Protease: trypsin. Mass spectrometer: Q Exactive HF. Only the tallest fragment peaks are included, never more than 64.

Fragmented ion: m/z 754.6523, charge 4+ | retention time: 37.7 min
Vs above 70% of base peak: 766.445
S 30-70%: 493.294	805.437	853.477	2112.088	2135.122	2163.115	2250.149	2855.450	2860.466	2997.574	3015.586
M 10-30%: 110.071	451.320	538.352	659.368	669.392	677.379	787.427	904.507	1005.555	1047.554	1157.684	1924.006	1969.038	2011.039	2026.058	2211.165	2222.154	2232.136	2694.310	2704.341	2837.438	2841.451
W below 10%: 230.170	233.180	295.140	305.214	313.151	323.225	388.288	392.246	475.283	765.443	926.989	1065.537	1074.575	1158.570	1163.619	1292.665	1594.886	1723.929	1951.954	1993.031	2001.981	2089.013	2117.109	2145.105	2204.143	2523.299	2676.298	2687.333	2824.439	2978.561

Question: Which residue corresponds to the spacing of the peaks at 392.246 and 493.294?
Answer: The match is threonine (T): gap 101.048, residue mass 101.048.

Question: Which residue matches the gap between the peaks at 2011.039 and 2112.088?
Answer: The residue matching the gap of 101.049 is threonine (T), residue mass 101.048.

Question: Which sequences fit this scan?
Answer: [+304.2071]-STPSQVTSAEEK[+304.2071]DGHSPMSK[+304.2071]
Assignment confidence: firm
Competing matches: none

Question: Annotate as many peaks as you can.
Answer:
451.320  y1
538.352  y2
669.392  y3
766.445  y4
853.477  y5
1047.554  y7
1594.886  y9
1723.929  y10
926.989  y11^2
1924.006  y12
2011.039  y13
2112.088  y14
2211.165  y15
2523.299  y18
392.246  b1
493.294  b2
677.379  b4
805.437  b5
904.507  b6
1005.555  b7
1163.619  b9
1292.665  b10
1969.038  b13
2026.058  b14
2163.115  b15
2250.149  b16
1993.031  y13-18
475.283  b2-18
659.368  b4-18
787.427  b5-18
1074.575  b8-18
2145.105  b15-18
2232.136  b16-18
2135.122  a15
2222.154  a16
3015.586  p
295.140  internal PSQ-18
313.151  internal PSQ
110.071  imm(H)
305.214  whole tag

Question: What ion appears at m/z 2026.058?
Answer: The ion b14 accounts for m/z 2026.058: the first 14 residues (STPSQVTSAEEKDG), charge 1+.

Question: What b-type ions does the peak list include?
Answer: b1, b2, b4, b5, b6, b7, b9, b10, b13, b14, b15 and b16.